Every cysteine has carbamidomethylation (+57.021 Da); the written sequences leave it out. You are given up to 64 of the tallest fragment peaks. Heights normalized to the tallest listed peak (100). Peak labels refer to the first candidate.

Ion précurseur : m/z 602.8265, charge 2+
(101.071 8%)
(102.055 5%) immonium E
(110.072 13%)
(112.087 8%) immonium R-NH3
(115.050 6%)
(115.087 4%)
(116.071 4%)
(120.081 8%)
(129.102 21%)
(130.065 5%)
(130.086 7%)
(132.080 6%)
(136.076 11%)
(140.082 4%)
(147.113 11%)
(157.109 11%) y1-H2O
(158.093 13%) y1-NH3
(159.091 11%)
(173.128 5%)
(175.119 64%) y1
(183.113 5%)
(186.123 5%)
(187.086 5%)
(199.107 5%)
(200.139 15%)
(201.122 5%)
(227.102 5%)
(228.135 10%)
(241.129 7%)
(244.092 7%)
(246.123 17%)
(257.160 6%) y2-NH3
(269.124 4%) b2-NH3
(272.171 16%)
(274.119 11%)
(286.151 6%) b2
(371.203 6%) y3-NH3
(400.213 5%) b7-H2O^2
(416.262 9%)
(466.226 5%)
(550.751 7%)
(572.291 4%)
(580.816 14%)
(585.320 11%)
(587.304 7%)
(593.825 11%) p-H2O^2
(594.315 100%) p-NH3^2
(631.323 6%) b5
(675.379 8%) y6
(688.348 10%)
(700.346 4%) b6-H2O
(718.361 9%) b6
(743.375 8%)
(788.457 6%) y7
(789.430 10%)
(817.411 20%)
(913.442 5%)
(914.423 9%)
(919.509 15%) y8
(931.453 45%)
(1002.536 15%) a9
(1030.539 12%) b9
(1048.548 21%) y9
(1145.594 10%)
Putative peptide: REMLTSVNVR, 99%
Chemical formula: C49H89N17O16S | Calculated monoisotopic mass: 1203.6394 Da | Explained intensity: 45% | Bond coverage: 7 of 9 | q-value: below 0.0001 | Measured neutral mass: 1203.638 Da | Order taken from the database: V7-V9

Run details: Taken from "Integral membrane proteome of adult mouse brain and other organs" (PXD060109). Organism: Mus musculus. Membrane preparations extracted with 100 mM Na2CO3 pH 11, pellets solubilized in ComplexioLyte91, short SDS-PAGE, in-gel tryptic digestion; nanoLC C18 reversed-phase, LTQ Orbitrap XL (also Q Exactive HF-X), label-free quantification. Sample conditions: genotype: wild type; material: kidney; extract: integral membrane fraction (carbonate-extracted); time: adult. Digest: trypsin.